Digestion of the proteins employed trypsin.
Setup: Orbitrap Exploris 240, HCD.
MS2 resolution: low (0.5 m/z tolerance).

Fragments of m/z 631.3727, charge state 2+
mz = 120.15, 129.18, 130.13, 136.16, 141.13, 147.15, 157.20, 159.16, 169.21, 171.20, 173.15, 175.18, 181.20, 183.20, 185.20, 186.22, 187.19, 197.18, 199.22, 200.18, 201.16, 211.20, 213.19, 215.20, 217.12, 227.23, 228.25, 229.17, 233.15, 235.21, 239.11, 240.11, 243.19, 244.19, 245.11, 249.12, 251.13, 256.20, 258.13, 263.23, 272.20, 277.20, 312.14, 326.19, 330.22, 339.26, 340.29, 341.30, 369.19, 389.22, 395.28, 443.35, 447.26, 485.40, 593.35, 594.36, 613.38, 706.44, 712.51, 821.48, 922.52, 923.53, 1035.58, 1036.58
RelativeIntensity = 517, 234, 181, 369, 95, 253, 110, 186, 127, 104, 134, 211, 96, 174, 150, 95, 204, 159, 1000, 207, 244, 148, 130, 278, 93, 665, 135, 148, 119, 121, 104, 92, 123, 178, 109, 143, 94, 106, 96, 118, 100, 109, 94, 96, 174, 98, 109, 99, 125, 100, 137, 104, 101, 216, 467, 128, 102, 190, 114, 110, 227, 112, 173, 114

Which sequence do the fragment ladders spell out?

The precursor m/z of 631.3727 at charge 2+ translates to a neutral mass of 1260.731 Da.

The y series is read from the C-terminus and starts from water plus a proton (19.018):
y1 147.15: +128.13 = K/Q
y3 395.28: +248.13 = tentatively F + T, or M(+15.99) + T, order unknown
y5 593.35: +198.07 = tentatively P + T, or V + V, order unknown
y6 706.44: +113.09 = L/I
y7 821.48: +115.04 = D
y8 922.52: +101.04 = T
y9 1035.58: +113.06 = L/I
Step from the final y ion to the whole peptide (MH+): 226.16 = tentatively E + P, or L/I + L/I, order unknown

Reading the b ions from the N-terminus, with a proton (1.007) as the start:
b2 227.23: +226.22 = tentatively E + P, or L/I + L/I, order unknown
b3 340.29: +113.06 = L/I

From these steps alone: [gap 226.22]LTDL[gap 198.07][gap 248.13](K/Q). L = Leu or Ile.

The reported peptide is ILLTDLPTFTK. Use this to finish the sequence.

226.22 Da is IL, whose residues add up to 226.168.
198.07 Da is PT, whose residues add up to 198.100.
248.13 Da is FT, whose residues add up to 248.116.
Total: 1260.733 Da calculated, 1260.731 Da from the precursor.

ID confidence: 0.99
Identified fragments:
- a2, 199.22
- b2, 227.23
- immonium F, 120.15
- y5, 593.35
- y1, 147.15
- y1-H2O, 129.18
- y8, 922.52
- y6, 706.44
- y9, 1035.58
- y3, 395.28
- y5 13C, 594.36
- y9 13C, 1036.58
- y8 13C, 923.53
- y7, 821.48
- b3, 340.29